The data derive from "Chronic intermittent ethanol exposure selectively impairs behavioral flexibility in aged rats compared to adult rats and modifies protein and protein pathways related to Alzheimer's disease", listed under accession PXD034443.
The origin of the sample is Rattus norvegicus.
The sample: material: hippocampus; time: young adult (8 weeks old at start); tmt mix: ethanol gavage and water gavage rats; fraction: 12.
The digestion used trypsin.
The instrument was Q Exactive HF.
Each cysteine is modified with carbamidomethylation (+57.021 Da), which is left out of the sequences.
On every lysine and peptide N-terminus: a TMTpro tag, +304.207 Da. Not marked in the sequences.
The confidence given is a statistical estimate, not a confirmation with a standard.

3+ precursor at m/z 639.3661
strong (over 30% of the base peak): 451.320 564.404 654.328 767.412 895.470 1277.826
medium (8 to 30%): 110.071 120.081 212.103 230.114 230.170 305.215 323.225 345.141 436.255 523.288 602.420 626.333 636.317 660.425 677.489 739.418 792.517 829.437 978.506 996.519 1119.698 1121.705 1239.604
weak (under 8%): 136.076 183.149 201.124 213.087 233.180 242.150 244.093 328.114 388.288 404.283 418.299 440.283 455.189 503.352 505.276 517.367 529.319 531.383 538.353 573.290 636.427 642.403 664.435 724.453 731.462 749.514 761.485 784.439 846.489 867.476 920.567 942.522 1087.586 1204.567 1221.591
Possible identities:
  MSMLQTQDIIK | 99%
Modifications: only the fixed ones
Precursor error: -0.2 ppm
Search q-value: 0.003
From protein: Delta(3,5)-Delta(2,4)-dienoyl-CoA isomerase, mitochondrial (Ech1, Q62651)
Protein's organism: Rattus norvegicus
Observed mass: 1915.076 Da
Peptide ends: one end was not made by the enzyme
Order not shown by the fragments: none
Identified fragments: 654.328 = b3, 451.320 = y1, 564.404 = y2, 767.412 = b4, 895.470 = b5, 523.288 = b2, 792.517 = y4, 677.489 = y3, 345.141 = internal TQD, 1239.604 = b8, 305.215 = whole tag, 996.519 = b6, 626.333 = a3, 436.255 = b1, 230.114 = internal QT, 739.418 = a4, 212.103 = internal QT-18, 636.317 = b3-18, 978.506 = b6-18, 244.093 = internal QD, 867.476 = a5, 505.276 = b2-18, 1221.591 = b8-18, 242.150 = internal LQ, 920.567 = y5